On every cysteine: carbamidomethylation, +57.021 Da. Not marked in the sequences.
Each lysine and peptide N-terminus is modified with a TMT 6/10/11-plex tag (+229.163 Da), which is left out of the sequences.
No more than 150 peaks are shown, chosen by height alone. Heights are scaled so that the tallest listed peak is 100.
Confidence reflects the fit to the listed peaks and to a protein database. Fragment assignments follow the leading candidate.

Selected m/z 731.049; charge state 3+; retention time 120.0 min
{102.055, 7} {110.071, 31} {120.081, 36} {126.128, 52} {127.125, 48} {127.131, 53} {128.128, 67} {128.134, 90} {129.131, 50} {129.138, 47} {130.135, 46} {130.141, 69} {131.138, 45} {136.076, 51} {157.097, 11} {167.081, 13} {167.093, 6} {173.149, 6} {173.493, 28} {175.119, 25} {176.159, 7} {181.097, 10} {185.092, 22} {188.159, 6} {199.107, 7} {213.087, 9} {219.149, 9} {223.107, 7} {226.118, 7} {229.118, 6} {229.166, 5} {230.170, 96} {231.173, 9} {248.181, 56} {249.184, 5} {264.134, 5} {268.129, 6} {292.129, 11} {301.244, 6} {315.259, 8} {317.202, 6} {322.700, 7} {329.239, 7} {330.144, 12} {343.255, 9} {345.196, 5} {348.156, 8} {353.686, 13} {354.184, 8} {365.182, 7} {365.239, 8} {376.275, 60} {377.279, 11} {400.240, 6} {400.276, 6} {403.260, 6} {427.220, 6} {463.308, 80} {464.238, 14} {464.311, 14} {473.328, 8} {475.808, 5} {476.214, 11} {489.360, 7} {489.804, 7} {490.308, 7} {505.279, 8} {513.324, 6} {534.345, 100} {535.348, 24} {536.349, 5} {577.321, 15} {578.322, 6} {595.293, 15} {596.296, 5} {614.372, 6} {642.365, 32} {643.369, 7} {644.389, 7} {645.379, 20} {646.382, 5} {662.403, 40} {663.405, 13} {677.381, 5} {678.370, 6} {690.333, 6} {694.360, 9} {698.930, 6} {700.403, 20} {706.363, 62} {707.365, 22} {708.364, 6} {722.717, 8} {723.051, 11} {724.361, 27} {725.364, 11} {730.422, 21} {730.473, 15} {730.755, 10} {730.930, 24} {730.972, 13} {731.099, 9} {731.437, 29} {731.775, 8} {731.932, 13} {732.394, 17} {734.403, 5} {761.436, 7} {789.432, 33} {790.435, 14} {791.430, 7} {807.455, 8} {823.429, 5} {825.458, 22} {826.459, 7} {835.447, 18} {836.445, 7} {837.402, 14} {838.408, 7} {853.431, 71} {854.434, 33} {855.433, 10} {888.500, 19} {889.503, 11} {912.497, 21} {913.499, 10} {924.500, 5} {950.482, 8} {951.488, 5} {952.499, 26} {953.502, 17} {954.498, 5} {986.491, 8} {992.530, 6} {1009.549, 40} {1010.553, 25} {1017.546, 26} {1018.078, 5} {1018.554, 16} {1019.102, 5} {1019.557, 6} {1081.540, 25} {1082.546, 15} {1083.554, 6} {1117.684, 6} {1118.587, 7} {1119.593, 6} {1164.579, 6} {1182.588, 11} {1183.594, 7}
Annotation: immonium E (102.055) | immonium F (120.081) | reporter (126.128) | reporter (127.125) | reporter (127.131) | reporter (128.128) | reporter (128.134) | reporter (129.131) | reporter (129.138) | reporter (130.135) | reporter (130.141) | reporter (131.138) | immonium Y (136.076) | int(PS-CO) (157.097) | int(PS-H2O) (167.081) | int(TP-H2O) (181.097) | int(PS) (185.092) | int(TP) (199.107) | int(VE) (229.118) | intact tag (230.170) | intact tag isotope (231.173) | int(YQ-CO) (264.134) | int(YQ) (292.129) | b1 (317.202) | y4-H2O++ (322.700) | int(PSY-H2O) (330.144) | int(PSY) (348.156) | y1 (376.275) | y1 isotope (377.279) | b2-CH4SO (400.240) | int(VETP) (427.220) | y2 (463.308) | b2 (464.238) | y2 isotope (464.311) | int(PSYQ) (476.214) | y7++ (505.279) | b3-CH4SO (513.324) | y3 (534.345) | y3 isotope (535.348) | y3 2nd isotope (536.349) | b3 (577.321) | b3 isotope (578.322) | b4-CH4SO (642.365) | b4-CH4SO isotope (643.369) | y4-H2O (644.389) | y4-NH3 (645.379) | y4-NH3 isotope (646.382) | y4 (662.403) | y4 isotope (663.405) | a4 (678.370) | b4 (706.363) | b4 isotope (707.365) | b4 2nd isotope (708.364) | b5-CH4SO (789.432) | b5-CH4SO isotope (790.435) | y5-H2O (807.455) | y5 (825.458) | y5 isotope (826.459) | b5 (853.431) | b5 isotope (854.434) | b5 2nd isotope (855.433) | b6-CH4SO (888.500) | b6-CH4SO isotope (889.503) | y6 (912.497) | y6 isotope (913.499) | a6 (924.500) | b6 (952.499) | b6 isotope (953.502) | b6 2nd isotope (954.498) | y7-NH3 (992.530) | y7 (1009.549) | y7 isotope (1010.553) | b7-CH4SO (1017.546) | b7-CH4SO isotope (1018.554) | b7-CH4SO 2nd isotope (1019.557) | b7 (1081.540) | b7 isotope (1082.546) | b7 2nd isotope (1083.554) | b8-CH4SO (1118.587) | b8-CH4SO isotope (1119.593) | b8-H2O (1164.579) | b8 (1182.588) | b8 isotope (1183.594)
Proposed sequence: SM[+15.9949]LEFVETPSYQASK
Chance of being right: 99%
Runners-up: none in contention
Calculated monoisotopic mass: 2190.1284 Da; Share of listed intensity explained: 73%; Backbone bonds with an ion: 14 of 14; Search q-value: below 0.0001; Order not fixed by the main ion series: none

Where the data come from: In terms of species, the sample is from Sus scrofa domesticus. Recorded for this sample: strain: Large White; material: myocardial tissue. Digestion: trypsin. Instrument: Orbitrap Fusion (fragmentation by HCD).